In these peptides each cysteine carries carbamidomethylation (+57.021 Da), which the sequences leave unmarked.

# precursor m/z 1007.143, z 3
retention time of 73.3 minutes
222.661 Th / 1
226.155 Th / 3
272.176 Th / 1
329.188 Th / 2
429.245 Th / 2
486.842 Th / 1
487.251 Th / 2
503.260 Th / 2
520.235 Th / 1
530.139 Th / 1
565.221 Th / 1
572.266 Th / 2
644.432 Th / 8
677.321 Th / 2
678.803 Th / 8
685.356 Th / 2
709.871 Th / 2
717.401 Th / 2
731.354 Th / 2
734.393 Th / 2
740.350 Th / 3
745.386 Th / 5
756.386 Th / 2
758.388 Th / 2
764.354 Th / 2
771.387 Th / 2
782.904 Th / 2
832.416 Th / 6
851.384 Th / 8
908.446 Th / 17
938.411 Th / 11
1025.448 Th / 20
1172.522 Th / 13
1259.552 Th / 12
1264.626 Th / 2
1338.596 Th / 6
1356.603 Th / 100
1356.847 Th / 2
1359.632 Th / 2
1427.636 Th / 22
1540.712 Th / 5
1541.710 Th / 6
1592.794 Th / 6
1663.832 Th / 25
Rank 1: SSPKEELHPTASSQLAPSFSSSSSSSSGPR
Match confidence: 0.99
Could also be: -
Modifications: none; Calculated mass: 3018.4167 Da; Share of listed intensity explained: 87%; Backbone bonds with an ion: 16 of 29; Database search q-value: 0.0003; From protein: Signal-induced proliferation-associated 1-like protein 1 (Sipa1l1, Q8C0T5); Position in protein: 1421-1450; Species: Mus musculus; Stretches of unproven order: S1-L7, P9-S12, S13-Q14, P29-R30
Matched peaks:
y2 272.176
y3 329.188
y5 503.260
y7 677.321
y8 764.354
y9 851.384
y10 938.411
y11 1025.448
y12 1172.522
y13 1259.552
y14 1356.603
y14^2 678.803
y15 1427.636
y16 1540.712
b7 771.387
b8 908.446
b12 1264.626
b14^2 740.350
b15 1592.794
b16 1663.832
b16^2 832.416
y14-H2O 1338.596
b14-H2O^2 731.354
PK internal 226.155
PTASSQ internal 572.266
y16+i 1541.710

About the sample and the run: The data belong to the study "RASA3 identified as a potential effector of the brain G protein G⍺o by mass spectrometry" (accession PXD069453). Sample source (organism): Mus musculus. Sample conditions: material: whole brain lysate immunoprecipitate; treatment: anti-Gαo IP, GDP; dose: 100 µM nucleotide; extract: gel plug in-gel tryptic digest. The peptides come from proteins digested with trypsin. The measurements used Q Exactive Plus as the mass spectrometer and HCD for fragmentation.